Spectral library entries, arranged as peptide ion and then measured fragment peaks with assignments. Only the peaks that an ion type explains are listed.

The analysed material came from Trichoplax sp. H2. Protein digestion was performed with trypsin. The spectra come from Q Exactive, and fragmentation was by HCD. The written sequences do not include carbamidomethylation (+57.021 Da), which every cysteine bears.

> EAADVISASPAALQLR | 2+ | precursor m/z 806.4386
173.092	7	a2
175.119	22	y1
201.087	12	b2
272.126	7	b3
286.138	11	internal ADV
288.201	6	y2
357.179	11	internal AADV
369.140	57	b4-H2O
387.152	41	b4
458.225	25	a5
468.207	14	b5-H2O
486.219	37	b5
599.305	10	b6
768.472	95	y7
855.509	74	y8
926.541	38	y9
1013.574	100	y10
1126.663	84	y11
1225.721	8	y12
How sure: firm, 99%

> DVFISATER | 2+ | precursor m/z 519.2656
72.081	34	V immonium
74.061	26	T immonium
86.097	100	L/I immonium
88.040	9	a1
120.081	78	F immonium
175.118	15	y1
187.107	66	a2
215.102	33	b2
362.171	16	b3
563.277	60	y5
676.362	27	y6
823.428	31	y7
How sure: firm, 99%